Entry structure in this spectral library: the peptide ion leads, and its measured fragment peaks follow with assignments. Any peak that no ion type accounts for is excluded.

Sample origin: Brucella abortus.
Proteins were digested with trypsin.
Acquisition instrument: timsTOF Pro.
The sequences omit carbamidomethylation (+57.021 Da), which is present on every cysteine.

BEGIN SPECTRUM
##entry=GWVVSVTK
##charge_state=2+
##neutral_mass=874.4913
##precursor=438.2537
Peak m/z, Intensity, Annotation
248.1605, 137, y2+
434.2633, 314, y4+
533.3316, 1000, y5+
632.3978, 565, y6+
END SPECTRUM
Chance of being right: 0.99

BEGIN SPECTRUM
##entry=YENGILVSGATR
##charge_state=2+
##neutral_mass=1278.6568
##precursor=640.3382
Peak m/z, Intensity, Annotation
259.1374, 50, y2-NH3+
265.1174, 232, a2+
293.1129, 120, b2+
404.2265, 267, y4+
407.1637, 69, b3+
464.1808, 284, b4+
491.2576, 490, y5+
590.3236, 601, y6+
631.8254, 54, precursor-NH3++
703.4112, 1000, y7+
873.5217, 126, y9+
987.5568, 494, y10+
END SPECTRUM
Chance of being right: 0.99